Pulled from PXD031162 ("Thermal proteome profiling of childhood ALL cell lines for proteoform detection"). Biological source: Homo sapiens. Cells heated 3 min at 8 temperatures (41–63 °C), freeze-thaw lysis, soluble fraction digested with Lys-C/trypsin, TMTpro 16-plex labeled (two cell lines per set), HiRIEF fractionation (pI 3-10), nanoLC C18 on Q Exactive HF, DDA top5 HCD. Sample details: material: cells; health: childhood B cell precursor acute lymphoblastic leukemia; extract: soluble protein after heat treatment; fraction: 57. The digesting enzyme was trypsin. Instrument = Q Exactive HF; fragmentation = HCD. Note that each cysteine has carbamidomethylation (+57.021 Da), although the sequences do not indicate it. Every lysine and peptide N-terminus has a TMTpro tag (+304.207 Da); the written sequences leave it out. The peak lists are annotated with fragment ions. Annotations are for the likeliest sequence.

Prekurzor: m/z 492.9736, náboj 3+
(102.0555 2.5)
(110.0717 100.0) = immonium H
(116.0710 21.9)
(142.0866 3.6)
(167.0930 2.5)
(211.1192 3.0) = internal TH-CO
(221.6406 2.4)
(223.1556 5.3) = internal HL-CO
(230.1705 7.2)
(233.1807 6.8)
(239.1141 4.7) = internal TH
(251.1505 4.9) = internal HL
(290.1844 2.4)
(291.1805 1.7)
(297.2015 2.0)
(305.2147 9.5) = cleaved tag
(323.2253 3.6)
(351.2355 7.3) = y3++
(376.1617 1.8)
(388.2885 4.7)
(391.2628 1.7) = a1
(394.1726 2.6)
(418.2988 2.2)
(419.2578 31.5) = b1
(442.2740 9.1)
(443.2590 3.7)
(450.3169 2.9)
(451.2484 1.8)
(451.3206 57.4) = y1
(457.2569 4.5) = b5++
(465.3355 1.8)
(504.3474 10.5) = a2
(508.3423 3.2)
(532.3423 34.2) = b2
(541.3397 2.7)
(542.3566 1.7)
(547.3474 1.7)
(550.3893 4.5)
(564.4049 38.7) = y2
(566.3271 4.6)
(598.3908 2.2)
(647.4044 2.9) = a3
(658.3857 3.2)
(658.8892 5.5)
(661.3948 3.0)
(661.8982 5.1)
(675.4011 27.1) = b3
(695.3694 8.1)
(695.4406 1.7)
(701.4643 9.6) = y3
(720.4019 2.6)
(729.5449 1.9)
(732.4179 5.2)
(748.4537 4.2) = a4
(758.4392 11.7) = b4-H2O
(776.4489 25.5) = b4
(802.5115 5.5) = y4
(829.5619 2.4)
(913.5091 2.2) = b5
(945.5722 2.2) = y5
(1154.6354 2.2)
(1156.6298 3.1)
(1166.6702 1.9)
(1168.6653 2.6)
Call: NIE[+14.0157]THLK, 90%
Modifications: methylation on E3; Calculated mass: 1475.8957 Da; Matched intensity: 72%; Bonds covered: 6 of 6; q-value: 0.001; Protein's organism: Homo sapiens